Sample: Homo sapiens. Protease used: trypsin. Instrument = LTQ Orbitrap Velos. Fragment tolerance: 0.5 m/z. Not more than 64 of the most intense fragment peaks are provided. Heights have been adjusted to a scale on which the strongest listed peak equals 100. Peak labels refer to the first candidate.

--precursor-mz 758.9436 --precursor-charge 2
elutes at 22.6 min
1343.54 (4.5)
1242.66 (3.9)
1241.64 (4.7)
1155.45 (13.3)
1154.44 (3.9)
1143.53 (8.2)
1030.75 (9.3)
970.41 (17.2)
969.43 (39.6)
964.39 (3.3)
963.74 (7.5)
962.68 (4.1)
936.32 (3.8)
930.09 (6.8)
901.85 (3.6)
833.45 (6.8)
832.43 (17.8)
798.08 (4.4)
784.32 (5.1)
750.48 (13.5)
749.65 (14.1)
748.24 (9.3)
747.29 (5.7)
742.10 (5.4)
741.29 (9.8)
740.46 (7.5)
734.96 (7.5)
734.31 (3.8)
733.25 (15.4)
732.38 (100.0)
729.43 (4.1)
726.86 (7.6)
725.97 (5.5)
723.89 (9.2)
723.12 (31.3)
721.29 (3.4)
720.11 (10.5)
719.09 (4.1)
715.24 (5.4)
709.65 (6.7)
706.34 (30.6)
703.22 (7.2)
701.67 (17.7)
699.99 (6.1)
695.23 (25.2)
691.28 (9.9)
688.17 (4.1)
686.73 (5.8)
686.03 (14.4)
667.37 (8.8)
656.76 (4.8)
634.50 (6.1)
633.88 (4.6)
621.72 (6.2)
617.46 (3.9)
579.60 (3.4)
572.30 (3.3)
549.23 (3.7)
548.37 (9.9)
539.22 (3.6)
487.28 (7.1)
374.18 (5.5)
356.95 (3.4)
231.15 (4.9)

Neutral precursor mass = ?
That works out to 1515.873 Da: (m/z − 1.00728) × 2.

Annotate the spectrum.
969.43	y8
695.23	y12++
832.43	y7
970.41	y8 M+1
686.03	y12-H2O++
749.65	prec-H2O++
548.37	b5
667.37	b6-H2O
1143.53	b10
487.28	y4
833.45	y7 M+1
374.18	y3
784.32	b7
1241.64	y11
1242.66	y11 M+1

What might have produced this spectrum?
KFSGKHVVFIAQR, confident

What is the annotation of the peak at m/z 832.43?
The peak at m/z 832.43 is assigned to y7, which represents the last 7 residues (VVFIAQR), charge 1+.

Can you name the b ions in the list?
b5, b7 and b10.

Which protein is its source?
Small ribosomal subunit protein eS7 (RPS7, P62081), residues 86 to 98.

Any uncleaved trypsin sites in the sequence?
The count is 2, after K1 and K5.